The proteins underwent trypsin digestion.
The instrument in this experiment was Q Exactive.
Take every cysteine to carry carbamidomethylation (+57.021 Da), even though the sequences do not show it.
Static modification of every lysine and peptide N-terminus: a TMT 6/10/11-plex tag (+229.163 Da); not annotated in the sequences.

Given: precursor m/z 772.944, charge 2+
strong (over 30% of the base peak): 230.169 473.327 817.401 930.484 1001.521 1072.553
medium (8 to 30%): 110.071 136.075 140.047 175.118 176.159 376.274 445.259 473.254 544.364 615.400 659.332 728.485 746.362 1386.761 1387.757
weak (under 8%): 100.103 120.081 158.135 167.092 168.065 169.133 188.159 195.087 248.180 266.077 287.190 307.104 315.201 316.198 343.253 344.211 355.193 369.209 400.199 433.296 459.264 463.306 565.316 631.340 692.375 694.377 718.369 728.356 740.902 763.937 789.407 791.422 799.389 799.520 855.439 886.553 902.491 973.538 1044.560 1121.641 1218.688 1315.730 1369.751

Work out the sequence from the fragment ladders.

The precursor m/z of 772.944 at charge 2+ translates to a neutral mass of 1543.873 Da.

y ions read from the C-terminal end; the starting point is water plus a proton (19.018):
y1 376.274: +357.256 = K(+229.16)
y2 473.327: +97.053 = P
y3 544.364: +71.037 = A
y4 615.400: +71.036 = A
y5 728.485: +113.085 = L/I
y6 799.520: +71.035 = A
y7 886.553: +87.033 = S
End of the y ladder to MH+: 658.33 = an unresolved gap

The b-ion series, read from the N-terminus, with a start of 1.007 (one proton):
b1 287.190: +286.183 = G with the terminal +229.16
b2 344.211: +57.021 = G
b3 473.254: +129.043 = E
b4 659.332: +186.078 = W
b5 746.362: +87.030 = S
b6 817.401: +71.039 = A
b7 930.484: +113.083 = L/I
b8 1001.521: +71.037 = A
b9 1072.553: +71.032 = A
Difference between MH+ less water and the last b ion: 454.32 = tentatively K(+229.16) + P, order unknown

Peptide matched to the spectrum: GGEWSAIAAPK, computed mass 1543.876 Da. Caveat: nothing in these steps tells L from I.

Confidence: 99%
Fragment ions: 230.169 tag ion, 287.190 b1+, 344.211 b2+, 376.274 y1+, 445.259 a3+, 473.254 b3+, 473.327 y2+, 544.364 y3+, 615.400 y4+, 631.340 a4+, 659.332 b4+, 718.369 a5+, 728.356 b5-H2O+, 728.485 y5+, 746.362 b5+, 763.937 precursor-H2O++, 789.407 a6+, 799.389 b6-H2O+, 799.520 y6+, 817.401 b6+, 886.553 y7+, 902.491 a7+, 930.484 b7+, 1001.521 b8+, 1044.560 a9+, 1072.553 b9+